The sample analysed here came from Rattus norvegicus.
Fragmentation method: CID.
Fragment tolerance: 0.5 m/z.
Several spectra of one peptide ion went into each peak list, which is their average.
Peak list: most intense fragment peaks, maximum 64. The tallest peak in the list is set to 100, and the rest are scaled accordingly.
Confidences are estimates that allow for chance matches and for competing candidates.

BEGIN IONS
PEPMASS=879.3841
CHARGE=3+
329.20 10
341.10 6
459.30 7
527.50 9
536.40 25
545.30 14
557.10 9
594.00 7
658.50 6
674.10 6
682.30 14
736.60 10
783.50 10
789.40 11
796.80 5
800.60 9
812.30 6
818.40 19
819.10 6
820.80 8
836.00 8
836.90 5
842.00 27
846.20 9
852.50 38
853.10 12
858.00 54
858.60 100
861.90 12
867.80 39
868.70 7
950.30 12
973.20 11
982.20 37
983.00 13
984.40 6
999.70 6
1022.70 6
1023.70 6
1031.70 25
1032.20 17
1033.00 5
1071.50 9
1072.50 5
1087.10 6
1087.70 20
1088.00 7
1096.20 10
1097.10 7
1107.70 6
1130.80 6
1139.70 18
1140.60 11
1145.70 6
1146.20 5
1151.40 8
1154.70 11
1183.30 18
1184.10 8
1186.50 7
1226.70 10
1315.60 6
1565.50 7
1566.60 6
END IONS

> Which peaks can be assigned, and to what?
  329.20 y3
  341.10 b4-18
  536.40 y10^2
  545.30 y5
  557.10 b6-18
  594.00 y11^2
  658.50 y12^2
  682.30 y6
  736.60 y14^2
  783.50 y7 or b15^2
  789.40 y22^3 or b23^3
  800.60 y15^2
  842.00 y24^3
  982.20 y18^2
  984.40 y9
  1022.70 y19-18^2
  1031.70 y19^2
  1071.50 y10
  1072.50 y10 M+1
  1087.10 y20-18^2
  1096.20 y20^2
  1139.70 y21^2
  1145.70 b22-18^2
  1154.70 b22^2
  1183.30 y22^2 or b23^2
  1186.50 y11
  1226.70 y23^2
  1315.60 y12
  1565.50 b15
  1566.60 b15 M+1

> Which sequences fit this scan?
(ac)-AASSSEVSEM(ox)KGVEDSSNTHSEGPR
Conf.: 99%